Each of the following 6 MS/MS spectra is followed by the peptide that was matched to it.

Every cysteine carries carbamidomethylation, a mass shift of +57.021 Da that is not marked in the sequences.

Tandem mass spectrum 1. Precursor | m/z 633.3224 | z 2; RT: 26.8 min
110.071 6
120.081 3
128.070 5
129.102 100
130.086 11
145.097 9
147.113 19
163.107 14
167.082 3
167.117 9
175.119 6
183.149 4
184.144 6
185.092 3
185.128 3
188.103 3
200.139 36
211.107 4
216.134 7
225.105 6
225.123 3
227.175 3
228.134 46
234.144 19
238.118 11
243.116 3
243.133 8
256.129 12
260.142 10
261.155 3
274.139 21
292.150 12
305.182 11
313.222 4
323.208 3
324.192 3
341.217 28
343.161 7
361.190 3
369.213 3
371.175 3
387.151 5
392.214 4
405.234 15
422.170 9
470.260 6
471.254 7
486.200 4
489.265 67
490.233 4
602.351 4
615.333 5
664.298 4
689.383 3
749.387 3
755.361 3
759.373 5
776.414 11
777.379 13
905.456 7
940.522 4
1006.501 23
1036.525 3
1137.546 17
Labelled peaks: 129.102 = y1-H2O | 489.265 = y5 | 1006.501 = y10 | 234.144 = y2 | 147.113 = y1 | 1137.546 = y11 | 777.379 = b7 | 256.129 = PSA internal | 776.414 = y8 | 130.086 = y1-NH3 | 238.118 = PSA-H2O internal | 305.182 = y3 | 260.142 = b2 | 216.134 = y2-H2O | 471.254 = y5-H2O | 905.456 = y9 | 343.161 = PSAS internal | 759.373 = b7-H2O | 602.351 = y6 | 392.214 = y4 | 490.233 = b4 | 664.298 = b6 | 361.190 = b3 | 749.387 = a7 | 689.383 = y7 | 243.116 = b2-NH3 | 369.213 = LPSA internal
Top candidate: KMTESSLPSASK
Est. probability: 99%
Mass error: -2.4 ppm

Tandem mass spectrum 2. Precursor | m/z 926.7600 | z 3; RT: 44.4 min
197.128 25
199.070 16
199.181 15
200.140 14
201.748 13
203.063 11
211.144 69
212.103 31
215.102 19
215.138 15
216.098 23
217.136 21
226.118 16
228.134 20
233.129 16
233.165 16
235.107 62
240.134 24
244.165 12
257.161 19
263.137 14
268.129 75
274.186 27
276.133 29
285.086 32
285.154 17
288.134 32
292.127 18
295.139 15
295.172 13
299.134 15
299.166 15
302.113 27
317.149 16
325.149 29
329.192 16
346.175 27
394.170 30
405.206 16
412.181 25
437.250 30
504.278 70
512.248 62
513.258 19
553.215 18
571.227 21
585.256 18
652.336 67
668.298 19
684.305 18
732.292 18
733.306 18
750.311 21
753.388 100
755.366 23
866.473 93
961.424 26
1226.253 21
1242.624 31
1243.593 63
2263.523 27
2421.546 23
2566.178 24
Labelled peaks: 753.388 = y6 | 866.473 = y7 | 268.129 = b3-NH3 | 652.336 = y5 | 512.248 = PLWD internal | 1242.624 = y11 | 437.250 = y3 | 325.149 = b4-NH3 | 274.186 = y2 | 412.181 = b5-NH3 | 750.311 = b8 | 257.161 = a3 | 732.292 = b8-H2O | 585.256 = b7-H2O | 285.154 = b3
Top candidate: QGVGSSSM(+15.99)PLWDFQGSTMLTSQYVR
Est. probability: 90%
Mass error: -7.5 ppm

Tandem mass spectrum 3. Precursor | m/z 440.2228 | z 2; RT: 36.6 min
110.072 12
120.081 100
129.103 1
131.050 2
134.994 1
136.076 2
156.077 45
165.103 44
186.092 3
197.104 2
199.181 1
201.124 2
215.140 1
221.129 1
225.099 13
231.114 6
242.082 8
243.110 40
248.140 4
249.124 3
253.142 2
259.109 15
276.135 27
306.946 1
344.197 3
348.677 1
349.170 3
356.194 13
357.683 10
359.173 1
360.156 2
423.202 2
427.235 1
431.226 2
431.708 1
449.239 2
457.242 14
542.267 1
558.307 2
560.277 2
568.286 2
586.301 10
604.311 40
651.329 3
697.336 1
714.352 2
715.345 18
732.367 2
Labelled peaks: 120.081 = immonium F | 156.077 = y1 | 604.311 = y5 | 243.110 = y2 | 276.135 = b2 | 715.345 = y6-NH3 | 259.109 = b2-NH3 | 457.242 = y4 | 356.194 = y3 | 225.099 = y2-H2O | 110.072 = immonium H | 357.683 = y6-H2O++ | 586.301 = y5-H2O | 231.114 = FT-H2O internal | 248.140 = a2 | 249.124 = FT internal | 732.367 = y6 | 449.239 = FTLS internal | 201.124 = LS internal | 423.202 = b3 | 431.708 = parent-NH3++ | 221.129 = FT-CO internal | 215.140 = TL internal
Top candidate: FQFTLSH
Est. probability: 99%
Mass error: +2.7 ppm

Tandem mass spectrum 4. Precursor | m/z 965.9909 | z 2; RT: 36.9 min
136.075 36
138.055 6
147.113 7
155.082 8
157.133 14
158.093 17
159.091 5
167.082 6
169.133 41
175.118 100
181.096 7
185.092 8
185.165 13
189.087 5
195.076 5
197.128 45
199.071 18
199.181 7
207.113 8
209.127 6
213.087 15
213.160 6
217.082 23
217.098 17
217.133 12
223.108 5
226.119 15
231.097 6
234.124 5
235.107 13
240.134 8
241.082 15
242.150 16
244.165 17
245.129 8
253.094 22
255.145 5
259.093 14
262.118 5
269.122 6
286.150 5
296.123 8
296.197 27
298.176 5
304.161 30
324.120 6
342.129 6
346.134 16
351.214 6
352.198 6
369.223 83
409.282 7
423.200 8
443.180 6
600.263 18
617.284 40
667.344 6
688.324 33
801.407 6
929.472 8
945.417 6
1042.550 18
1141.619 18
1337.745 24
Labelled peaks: 175.118 = y1 | 617.284 = y5 | 688.324 = y6 | 304.161 = y2 | 296.197 = PVV internal | 1337.745 = y12 | 600.263 = y5-NH3 | 1042.550 = y9 | 1141.619 = y10 | 217.098 = b2-H2O | 158.093 = y1-NH3 | 235.107 = b2 | 207.113 = a2 | 929.472 = y8 | 409.282 = PVVL internal | 801.407 = y7 | 286.150 = y2-H2O | 298.176 = TPV internal
Top candidate: FSEETPVVLQLAPSEER
Est. probability: 99%
Mass error: -0.6 ppm

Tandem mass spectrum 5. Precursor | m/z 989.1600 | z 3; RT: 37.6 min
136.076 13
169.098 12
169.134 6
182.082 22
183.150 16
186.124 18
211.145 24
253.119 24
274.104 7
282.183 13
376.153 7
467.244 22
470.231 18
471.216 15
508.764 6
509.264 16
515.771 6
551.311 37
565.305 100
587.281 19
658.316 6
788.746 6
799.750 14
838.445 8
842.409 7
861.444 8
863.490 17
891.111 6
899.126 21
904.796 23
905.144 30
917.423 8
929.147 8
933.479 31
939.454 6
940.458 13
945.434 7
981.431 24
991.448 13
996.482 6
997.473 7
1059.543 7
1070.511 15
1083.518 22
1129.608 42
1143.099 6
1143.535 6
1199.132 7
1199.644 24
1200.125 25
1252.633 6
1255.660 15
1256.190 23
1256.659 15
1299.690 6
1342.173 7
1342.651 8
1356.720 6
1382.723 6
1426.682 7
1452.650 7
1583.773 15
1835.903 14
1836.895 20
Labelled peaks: 565.305 = b11++ | 1129.608 = b11 | 933.479 = b9 | 1199.644 = b23++ iso1 | 253.119 = y2 | 211.145 = b2 | 467.244 = b9++ | 182.082 = y1 | 1836.895 = y17 iso1 | 183.150 = a2 | 1255.660 = b24++ | 1835.903 = y17 | 136.076 = immonium Y | 282.183 = b3 | 1342.173 = y25++ | 274.104 = SDA internal | 1199.132 = b23++ | 515.771 = b10++
Top candidate: IPAPQSTTHPVPLTVGKPEDTTEISDAY at M+1
Est. probability: 90%

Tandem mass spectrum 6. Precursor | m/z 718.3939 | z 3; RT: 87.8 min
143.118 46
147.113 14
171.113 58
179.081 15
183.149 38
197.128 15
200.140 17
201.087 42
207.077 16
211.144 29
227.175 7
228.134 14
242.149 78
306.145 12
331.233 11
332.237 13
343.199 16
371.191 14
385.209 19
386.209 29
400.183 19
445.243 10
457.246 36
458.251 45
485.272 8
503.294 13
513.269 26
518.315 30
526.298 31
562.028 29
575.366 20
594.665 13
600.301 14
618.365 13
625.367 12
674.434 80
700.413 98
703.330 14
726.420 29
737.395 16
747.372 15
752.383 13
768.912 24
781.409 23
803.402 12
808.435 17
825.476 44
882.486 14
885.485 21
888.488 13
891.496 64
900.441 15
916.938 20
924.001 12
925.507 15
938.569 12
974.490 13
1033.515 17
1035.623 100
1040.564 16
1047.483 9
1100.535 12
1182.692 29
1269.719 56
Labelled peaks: 1035.623 = y9 | 242.149 = b3 | 891.496 = y16++ | 171.113 = b2 | 1269.719 = y11 | 143.118 = a2 | 825.476 = y7 | 526.298 = y4 | 518.315 = y9++ | 1182.692 = y10 | 726.420 = y6 | 513.269 = PSTNI internal | 400.183 = PSTN internal | 343.199 = a4 | 147.113 = y1 | 600.301 = PSTNIS internal | 371.191 = b4 | 938.569 = y8 | 625.367 = y5 | 1100.535 = b11-NH3 | 445.243 = ISFP internal
Top candidate: GLAEPSTNISFPLVTVHLEK at M+1
Est. probability: 90%

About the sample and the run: Organism(s): Homo sapiens. Fragmentation technique: HCD.